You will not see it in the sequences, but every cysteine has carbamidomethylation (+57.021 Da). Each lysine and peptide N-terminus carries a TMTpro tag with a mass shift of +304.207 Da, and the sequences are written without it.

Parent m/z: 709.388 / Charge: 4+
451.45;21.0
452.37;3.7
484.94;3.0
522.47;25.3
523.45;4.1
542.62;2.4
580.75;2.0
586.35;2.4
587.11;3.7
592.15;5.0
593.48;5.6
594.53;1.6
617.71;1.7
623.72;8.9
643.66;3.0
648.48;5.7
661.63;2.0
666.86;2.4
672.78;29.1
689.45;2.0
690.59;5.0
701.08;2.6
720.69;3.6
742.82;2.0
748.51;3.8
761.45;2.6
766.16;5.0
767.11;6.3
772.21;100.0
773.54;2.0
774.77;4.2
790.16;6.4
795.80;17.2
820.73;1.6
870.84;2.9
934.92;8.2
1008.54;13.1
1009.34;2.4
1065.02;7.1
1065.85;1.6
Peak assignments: y1 = 451.45; y2 = 522.47; y3 = 593.48; b11++ = 748.51; b14++ = 934.92; b18+++ = 772.21; b3-H2O = 586.35; y1 M+1 = 452.37; y2 M+1 = 523.45; y3 M+1 = 594.53
Peptide call: LGEHNIEVLEGN(deam)EQFINAAK
Estimated probability: 30%
Other possibilities: LGEHN(deam)IEVLEGNEQFINAAK, probability 20%; LGEHNIEVLEGNEQFINAAK with an M+1 precursor, probability 15%; LGEHNIEVLEGNEQ(deam)FINAAK, probability 10%; something else, probability 25%
Measured neutral mass: 2833.523 Da

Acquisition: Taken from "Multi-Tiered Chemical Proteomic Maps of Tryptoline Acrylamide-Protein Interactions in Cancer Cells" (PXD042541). The sample was taken from Homo sapiens. Experimental condition: strain: Ramos; material: cells. The sample was digested using trypsin. The method of fragmentation was CID. Fragment masses are of low resolution, good to about 0.5 m/z.